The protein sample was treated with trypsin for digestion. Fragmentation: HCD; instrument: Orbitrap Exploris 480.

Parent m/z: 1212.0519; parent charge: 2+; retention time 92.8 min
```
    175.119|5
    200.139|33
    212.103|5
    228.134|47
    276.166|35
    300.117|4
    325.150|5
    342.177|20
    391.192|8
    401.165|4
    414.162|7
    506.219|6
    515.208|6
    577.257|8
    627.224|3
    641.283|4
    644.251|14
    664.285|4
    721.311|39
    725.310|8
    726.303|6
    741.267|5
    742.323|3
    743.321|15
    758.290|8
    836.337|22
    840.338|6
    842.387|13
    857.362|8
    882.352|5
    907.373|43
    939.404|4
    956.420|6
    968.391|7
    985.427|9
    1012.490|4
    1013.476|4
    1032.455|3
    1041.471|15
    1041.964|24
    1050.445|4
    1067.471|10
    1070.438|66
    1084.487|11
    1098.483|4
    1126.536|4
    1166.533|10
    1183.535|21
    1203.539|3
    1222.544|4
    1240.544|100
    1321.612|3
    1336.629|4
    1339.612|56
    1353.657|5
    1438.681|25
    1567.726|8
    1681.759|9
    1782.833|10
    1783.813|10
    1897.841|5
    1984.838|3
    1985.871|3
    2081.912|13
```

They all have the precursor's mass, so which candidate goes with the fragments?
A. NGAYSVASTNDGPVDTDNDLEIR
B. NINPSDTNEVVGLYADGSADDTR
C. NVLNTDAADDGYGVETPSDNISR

B, which is NINPSDTNEVVGLYADGSADDTR.

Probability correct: 0.99
Identified fragments: y1 at 175.119; y2 at 276.166; y3 at 391.192; y4 at 506.219; y5 at 577.257; y6 at 664.285; y7 at 721.311; y8 at 836.337; y9 at 907.373; y10 at 1070.438; y11 at 1183.535; y12 at 1240.544; y13 at 1339.612; y14 at 1438.681; y15 at 1567.726; y16 at 1681.759; y17 at 1782.833; y18 at 1897.841; y20 at 2081.912; y20++ at 1041.471; y21++ at 1098.483; b2 at 228.134; b3 at 342.177; b6 at 641.283; b9 at 985.427; b10 at 1084.487; b13 at 1353.657; y12-H2O at 1222.544; y13-H2O at 1321.612; y20-H2O++ at 1032.455; b3-NH3 at 325.150; b7-NH3 at 725.310; b9-NH3 at 968.391; b10-NH3 at 1067.471; b11-NH3 at 1166.533; b13-NH3 at 1336.629; a2 at 200.139; precursor-NH3++ at 1203.539; internal-NP at 212.103; internal-PSD at 300.117; internal-PSDT at 401.165; internal-NPSD at 414.162; internal-PSDTN at 515.208; internal-PSDTNE at 644.251; y20++ isotope at 1041.964